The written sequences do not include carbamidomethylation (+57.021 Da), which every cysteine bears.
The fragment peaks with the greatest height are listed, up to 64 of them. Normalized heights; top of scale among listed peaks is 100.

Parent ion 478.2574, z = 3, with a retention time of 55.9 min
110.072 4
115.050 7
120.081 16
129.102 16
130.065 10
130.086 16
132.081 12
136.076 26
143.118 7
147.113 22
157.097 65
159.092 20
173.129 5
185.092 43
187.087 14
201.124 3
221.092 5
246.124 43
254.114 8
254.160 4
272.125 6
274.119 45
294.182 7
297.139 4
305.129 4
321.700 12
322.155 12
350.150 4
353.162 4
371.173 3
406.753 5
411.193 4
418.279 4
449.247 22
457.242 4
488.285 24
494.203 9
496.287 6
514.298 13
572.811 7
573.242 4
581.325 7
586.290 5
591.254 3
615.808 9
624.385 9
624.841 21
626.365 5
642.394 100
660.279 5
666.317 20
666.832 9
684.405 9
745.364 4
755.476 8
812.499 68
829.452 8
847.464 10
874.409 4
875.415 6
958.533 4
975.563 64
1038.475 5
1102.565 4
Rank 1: SPSWYGIPRLEK
Est. probability: 99%
Precursor mass error: -0.5 ppm
Matched intensity: 77%
Protein: General transcription factor II-I (GTF2I, P78347)
Organism: Homo sapiens
Precursor neutral mass: 1431.750 Da
Peak annotations: 147.113 = y1 | 642.394 = y5 | 321.700 = y5²⁺ | 755.476 = y6 | 812.499 = y7 | 406.753 = y7²⁺ | 975.563 = y8 | 488.285 = y8²⁺ | 581.325 = y9²⁺ | 624.841 = y10²⁺ | 449.247 = y11³⁺ | 185.092 = b2 | 272.125 = b3 | 129.102 = y1-H2O | 130.086 = y1-NH3 | 624.385 = y5-H2O | 958.533 = y8-NH3 | 572.811 = y9-NH3²⁺ | 254.114 = b3-H2O | 660.279 = b6-H2O | 157.097 = a2 | 221.092 = internal YG | 246.124 = internal SW-CO | 254.160 = internal PR | 274.119 = internal SW | 322.155 = internal WY-CO | 350.150 = internal WY | 353.162 = internal PSW-H2O | 371.173 = internal PSW | 494.203 = internal SWYG | 496.287 = internal PRLE | 591.254 = internal PSWYG | 136.076 = Y immonium | 159.092 = W immonium

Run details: Source species: Homo sapiens. Recorded for this sample: strain: U2OS; treatment: hydroxyurea; time: 2 h; extract: His10-SUMO-2 conjugate purification (denaturing). The peptides result from digestion with trypsin. Ions fragmented via HCD.